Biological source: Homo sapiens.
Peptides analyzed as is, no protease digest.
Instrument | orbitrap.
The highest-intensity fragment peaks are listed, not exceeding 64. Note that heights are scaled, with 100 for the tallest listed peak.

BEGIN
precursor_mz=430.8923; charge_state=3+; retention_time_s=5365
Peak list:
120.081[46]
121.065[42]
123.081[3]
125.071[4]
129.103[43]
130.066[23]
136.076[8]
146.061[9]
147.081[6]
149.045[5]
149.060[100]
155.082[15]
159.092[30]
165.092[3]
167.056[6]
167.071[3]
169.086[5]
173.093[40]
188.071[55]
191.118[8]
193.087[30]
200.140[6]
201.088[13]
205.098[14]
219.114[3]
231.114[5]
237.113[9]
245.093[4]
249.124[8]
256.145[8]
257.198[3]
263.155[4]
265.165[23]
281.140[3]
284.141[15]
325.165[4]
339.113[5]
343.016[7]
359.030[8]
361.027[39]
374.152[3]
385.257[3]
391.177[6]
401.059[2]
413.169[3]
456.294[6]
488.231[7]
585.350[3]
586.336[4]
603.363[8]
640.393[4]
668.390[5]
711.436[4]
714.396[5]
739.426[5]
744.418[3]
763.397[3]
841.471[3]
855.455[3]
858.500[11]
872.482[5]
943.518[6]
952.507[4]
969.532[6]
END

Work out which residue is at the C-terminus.
Tryptophan, written W.

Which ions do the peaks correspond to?
205.098 [y1] | 391.177 [y2] | 488.231 [y3] | 872.482 [y6] | 943.518 [y7] | 201.088 [b2] | 855.455 [y6-17] | 173.093 [a2] | 385.257 [int(KKQ)] | 456.294 [int(AKKQ)] | 120.081 [imm. F] | 159.092 [imm. W]

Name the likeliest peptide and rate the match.
AEFAKKQPWW
Match confidence: firm

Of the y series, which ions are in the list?
y1, y2, y3, y6 and y7.

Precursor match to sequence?
The mass error is -0.5 ppm, as the calculated m/z is 430.8925.

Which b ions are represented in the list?
b2.

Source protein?
FUN14 domain-containing protein 2 (FUNDC2, Q9BWH2), residues 57 to 66.